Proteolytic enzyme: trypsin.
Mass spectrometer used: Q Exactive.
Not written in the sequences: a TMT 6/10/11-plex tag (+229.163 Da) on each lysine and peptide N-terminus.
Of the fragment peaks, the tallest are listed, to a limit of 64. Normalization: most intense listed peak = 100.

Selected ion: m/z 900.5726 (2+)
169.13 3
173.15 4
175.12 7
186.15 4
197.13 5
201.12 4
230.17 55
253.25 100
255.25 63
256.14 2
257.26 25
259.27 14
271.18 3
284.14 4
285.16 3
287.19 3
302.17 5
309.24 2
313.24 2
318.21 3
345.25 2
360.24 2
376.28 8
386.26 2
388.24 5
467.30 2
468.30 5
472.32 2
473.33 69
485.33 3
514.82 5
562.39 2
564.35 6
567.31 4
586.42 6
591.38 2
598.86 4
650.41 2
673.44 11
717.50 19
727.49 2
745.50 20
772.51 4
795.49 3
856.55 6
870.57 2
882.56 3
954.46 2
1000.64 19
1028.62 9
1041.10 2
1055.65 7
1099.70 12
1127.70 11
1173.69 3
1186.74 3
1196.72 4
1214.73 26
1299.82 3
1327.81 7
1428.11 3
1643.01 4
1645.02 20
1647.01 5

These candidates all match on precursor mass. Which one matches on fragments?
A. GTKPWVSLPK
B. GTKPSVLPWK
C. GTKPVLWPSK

Answer: A

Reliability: 0.99
Fragment annotation:
230.17 → intact tag
287.19 → b1
360.24 → a2
376.28 → y1
388.24 → b2
473.33 → y2
514.82 → b5^2
564.35 → b6^2
586.42 → y3
598.86 → b7-H2O^2
673.44 → y4
717.50 → a3
727.49 → b3-H2O
745.50 → b3
772.51 → y5
1000.64 → a5
1028.62 → b5
1055.65 → y7
1099.70 → a6
1127.70 → b6
1186.74 → a7
1196.72 → b7-H2O
1214.73 → b7
1299.82 → a8
1327.81 → b8